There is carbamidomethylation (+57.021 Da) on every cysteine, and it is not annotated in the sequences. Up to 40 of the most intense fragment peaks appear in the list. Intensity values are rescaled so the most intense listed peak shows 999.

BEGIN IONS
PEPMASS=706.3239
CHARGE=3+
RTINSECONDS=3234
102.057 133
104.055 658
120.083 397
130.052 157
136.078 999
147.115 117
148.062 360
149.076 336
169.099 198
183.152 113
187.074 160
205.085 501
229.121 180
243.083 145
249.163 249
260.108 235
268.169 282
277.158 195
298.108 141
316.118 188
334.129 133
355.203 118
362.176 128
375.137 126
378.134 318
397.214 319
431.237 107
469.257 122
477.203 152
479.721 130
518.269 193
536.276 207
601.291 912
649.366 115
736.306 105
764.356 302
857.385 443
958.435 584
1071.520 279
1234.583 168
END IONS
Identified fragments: y1 = 147.12; y4 = 469.26; y8 = 857.39; y9 = 958.44; y9++ = 479.72; y10 = 1071.52; y11 = 1234.58; b2 = 260.11; b3 = 375.14; b6 = 736.31; b2-NH3 = 243.08; internal FDV = 362.18; internal DFD = 378.13; internal DFDV = 477.20; imm. E = 102.06; imm. M = 104.06; imm. F = 120.08; imm. Y = 136.08
Sequences that fit:
  MQDFDVFYLTGSDEHGQK (99%)
Mods: none
Elemental formula: C93H133N23O32S
Matched intensity: 49%
Backbone bonds with an ion: 9 of 17
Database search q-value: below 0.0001
Protein match: Methionine--tRNA ligase (metG, A0AAW8R6U2)
Protein's organism: Carnobacterium divergens
Precursor neutral mass: 2115.950 Da
Stretches of unproven order: M1-Q2, F4-V6, G11-E14, H15-Q17
Looks chimeric with: YLSTALYPAVEGE, 2+, precursor 706.86. Ions: y1 = 148.06; y2 = 205.09; b2 = 277.16; y3 = 334.13; b5 = 536.28; y6 = 601.29; b6 = 649.37; y7 = 764.36

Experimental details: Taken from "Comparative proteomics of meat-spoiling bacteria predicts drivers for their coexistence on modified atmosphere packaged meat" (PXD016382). The sample: material: bacterial cells; medium: meat simulation medium; time: exponential growth phase. The protease here was trypsin. The mass spectrometer used was Q Exactive HF-X, with HCD as the fragmentation method.